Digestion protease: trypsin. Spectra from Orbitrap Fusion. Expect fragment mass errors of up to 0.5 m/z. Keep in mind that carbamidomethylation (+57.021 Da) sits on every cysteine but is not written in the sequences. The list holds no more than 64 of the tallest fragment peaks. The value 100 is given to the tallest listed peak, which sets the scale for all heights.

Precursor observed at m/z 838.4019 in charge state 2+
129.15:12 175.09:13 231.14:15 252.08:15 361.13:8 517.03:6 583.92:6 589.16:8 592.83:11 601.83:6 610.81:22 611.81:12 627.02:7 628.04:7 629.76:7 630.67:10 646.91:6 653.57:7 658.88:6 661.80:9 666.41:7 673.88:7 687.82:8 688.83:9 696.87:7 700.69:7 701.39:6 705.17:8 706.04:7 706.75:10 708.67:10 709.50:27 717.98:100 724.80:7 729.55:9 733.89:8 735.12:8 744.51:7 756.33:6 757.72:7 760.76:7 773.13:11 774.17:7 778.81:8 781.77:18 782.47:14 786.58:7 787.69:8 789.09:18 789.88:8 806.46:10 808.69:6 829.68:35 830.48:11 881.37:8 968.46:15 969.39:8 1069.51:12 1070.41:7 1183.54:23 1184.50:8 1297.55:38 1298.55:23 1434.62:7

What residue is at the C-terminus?
Arginine (R).

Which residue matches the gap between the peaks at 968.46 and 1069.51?
The interval measures 101.05 and matches threonine (T), residue mass 101.05.

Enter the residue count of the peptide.
13 residues in total.

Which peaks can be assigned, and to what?
175.09	y1
589.16	y4
881.37	y6
968.46	y7
1069.51	y8
1183.54	y9
1297.55	y10
1434.62	y11
717.98	y11(2+)
781.77	y12(2+)
701.39	y5-NH3
361.13	b3-H2O
829.68	p-H2O(2+)
969.39	y7 isotope
1070.41	y8 isotope
1298.55	y10 isotope

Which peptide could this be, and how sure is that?
* IKHNNTSYENYHR - very high, 99%